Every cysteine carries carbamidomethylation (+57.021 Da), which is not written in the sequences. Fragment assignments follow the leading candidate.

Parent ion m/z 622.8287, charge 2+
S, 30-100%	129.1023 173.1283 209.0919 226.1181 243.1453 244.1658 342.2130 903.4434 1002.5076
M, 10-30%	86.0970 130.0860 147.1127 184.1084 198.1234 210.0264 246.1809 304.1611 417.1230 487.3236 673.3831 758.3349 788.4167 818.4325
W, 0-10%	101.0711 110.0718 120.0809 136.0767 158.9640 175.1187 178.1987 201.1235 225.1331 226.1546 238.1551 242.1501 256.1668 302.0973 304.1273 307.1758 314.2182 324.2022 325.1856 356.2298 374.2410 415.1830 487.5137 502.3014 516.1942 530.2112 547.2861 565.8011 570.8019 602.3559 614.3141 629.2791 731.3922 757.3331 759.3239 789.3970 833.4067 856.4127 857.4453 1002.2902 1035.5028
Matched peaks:
147.1127: y1
246.1809: y2
374.2410: y3
487.3236: y4
602.3559: y5
673.3831: y6
788.4167: y7
903.4434: y8
1002.5076: y9
565.8011: y10++
243.1453: b2
342.2130: b3
758.3349: b7
129.1023: y1-H2O
130.0860: y1-NH3
356.2298: y3-H2O
225.1331: b2-H2O
226.1181: b2-NH3
324.2022: b3-H2O
325.1856: b3-NH3
314.2182: a3
614.3141: p-NH3++
242.1501: internal-LQ
302.0973: internal-DDA
415.1830: internal-DADL
417.1230: internal-DDAD
86.0970: imm(L/I)
101.0711: imm(Q)
ID: NKVDDADLQVK (firm, 99%)
Mods: none
Chemical formula: C52H89N15O20
Calculated mass: 1243.6408 Da
Mass error: +1.6 ppm
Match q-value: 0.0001
Protein's organism: Verticillium dahliae

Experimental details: Species of origin: Verticillium dahliae JR2. Mycelium grown 72 h in potato dextrose medium; lysate GFP-Trap pull-down, glycine elution, chloroform-methanol precipitation, RapiGest, trypsin digestion, StageTip cleanup; nanoLC on PepMap C18 50 cm column, Q Exactive HF, HCD, label-free quantification. Sample conditions: strain: JR2; material: mycelium; medium: potato dextrose medium; time: 72 h growth; extract: GFP-Trap affinity pull-down. Digestion protease: trypsin. Which instrument? Q Exactive HF. Fragments with a clear isotope pattern were recalculated as singly charged ions.